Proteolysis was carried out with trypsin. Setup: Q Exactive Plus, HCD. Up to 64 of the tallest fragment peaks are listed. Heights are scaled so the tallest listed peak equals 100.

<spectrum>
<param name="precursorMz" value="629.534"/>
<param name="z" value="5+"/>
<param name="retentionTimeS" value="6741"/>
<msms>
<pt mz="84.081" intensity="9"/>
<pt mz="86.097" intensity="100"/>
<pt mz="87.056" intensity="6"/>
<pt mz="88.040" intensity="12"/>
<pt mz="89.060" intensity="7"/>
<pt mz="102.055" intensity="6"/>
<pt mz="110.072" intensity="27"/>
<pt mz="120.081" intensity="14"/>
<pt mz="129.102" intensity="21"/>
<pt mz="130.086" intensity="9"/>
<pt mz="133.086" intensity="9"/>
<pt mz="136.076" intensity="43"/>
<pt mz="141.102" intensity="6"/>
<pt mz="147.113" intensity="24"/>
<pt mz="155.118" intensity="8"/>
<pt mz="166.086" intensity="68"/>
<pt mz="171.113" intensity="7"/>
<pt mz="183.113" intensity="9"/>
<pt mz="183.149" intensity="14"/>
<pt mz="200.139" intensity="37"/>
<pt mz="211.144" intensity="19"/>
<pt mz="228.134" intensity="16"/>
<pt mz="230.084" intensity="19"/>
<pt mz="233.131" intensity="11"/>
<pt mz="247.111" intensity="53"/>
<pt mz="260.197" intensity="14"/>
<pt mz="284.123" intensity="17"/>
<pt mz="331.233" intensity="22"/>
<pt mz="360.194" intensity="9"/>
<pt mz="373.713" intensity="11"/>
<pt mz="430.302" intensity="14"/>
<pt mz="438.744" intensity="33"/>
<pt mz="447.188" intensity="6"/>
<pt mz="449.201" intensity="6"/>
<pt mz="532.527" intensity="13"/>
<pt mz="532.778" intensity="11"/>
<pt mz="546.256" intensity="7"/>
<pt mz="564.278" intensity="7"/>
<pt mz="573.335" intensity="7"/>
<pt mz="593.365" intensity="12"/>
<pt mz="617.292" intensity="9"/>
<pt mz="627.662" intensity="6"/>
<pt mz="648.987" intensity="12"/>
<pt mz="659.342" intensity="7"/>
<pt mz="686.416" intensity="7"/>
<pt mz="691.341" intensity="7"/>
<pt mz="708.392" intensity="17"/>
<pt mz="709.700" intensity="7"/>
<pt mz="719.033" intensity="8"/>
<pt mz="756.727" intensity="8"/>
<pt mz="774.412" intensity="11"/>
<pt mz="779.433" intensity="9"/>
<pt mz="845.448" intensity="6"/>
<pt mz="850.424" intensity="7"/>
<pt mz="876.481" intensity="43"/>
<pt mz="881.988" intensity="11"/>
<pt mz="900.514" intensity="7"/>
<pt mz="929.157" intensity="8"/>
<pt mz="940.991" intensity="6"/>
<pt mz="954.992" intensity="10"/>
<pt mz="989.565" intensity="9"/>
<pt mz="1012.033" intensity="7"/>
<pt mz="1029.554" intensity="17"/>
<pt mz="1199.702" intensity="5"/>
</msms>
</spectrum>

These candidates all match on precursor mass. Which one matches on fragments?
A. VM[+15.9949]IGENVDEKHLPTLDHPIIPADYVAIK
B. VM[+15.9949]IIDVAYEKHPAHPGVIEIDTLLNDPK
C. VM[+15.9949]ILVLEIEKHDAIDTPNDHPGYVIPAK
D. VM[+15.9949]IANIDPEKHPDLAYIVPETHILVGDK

A, VM[+15.9949]IGENVDEKHLPTLDHPIIPADYVAIK.

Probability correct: 0.99
Annotated peaks: imm K-NH3 at 84.081, imm L/I at 86.097, imm N at 87.056, imm D at 88.040, imm E at 102.055, imm H at 110.072, y1-H2O at 129.102, y1-NH3 at 130.086, imm Y at 136.076, y1 at 147.113, IG internal at 171.113, b2-CH4SO at 183.113, LP-CO internal at 183.149, LP internal at 211.144, b2 at 247.111, y2 at 260.197, PAD internal at 284.123, y3 at 331.233, b3 at 360.194, y4 at 430.302, y8(2+) at 438.744, M[+15.9949]IGE internal at 447.188, ADYV internal at 449.201, b5 at 546.256, PTLDH internal at 564.278, y5 at 593.365, PADYVA internal at 617.292, b17(3+) at 648.987, b12(2+) at 691.341, y6 at 708.392, b19(3+) at 719.033, b20(3+) at 756.727, y7 at 779.433, y8 at 876.481, y16(2+) at 881.988, y9 at 989.565, y11 at 1199.702